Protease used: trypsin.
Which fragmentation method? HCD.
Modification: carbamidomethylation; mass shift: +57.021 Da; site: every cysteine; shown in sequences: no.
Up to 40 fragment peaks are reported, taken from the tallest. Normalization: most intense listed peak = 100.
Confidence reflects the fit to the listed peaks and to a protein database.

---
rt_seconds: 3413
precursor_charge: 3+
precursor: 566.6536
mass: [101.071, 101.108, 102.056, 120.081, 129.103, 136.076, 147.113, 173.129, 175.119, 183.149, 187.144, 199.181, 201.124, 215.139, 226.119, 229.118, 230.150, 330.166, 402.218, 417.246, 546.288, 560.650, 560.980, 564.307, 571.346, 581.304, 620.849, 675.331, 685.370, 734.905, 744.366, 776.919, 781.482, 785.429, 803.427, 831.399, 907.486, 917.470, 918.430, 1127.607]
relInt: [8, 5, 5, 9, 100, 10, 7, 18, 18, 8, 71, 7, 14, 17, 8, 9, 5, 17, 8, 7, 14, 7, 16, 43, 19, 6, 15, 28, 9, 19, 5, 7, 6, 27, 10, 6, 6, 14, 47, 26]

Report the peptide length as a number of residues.
14 amino acid residues.

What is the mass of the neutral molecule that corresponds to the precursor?
A neutral mass of 1696.939 Da follows from (m/z − 1.00728) × 3.

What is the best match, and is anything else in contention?
1. KTVELPLNKEEIER [0.99]

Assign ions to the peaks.
101.108	a1
102.056	imm. E
173.129	TV-CO internal
175.119	y1
201.124	TV internal
229.118	VE internal
230.150	b2
330.166	TVE internal
402.218	y6^2
417.246	y3
546.288	y4
560.650	parent-H2O^3
560.980	parent-NH3^3
564.307	y9^2
571.346	b5
620.849	y10^2
675.331	y5
685.370	y11^2
734.905	y12^2
776.919	y13-NH3^2
781.482	b7
785.429	y13^2
803.427	y6
917.470	y7
1127.607	y9

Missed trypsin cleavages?
2, on the C-terminal side of K1 and K9.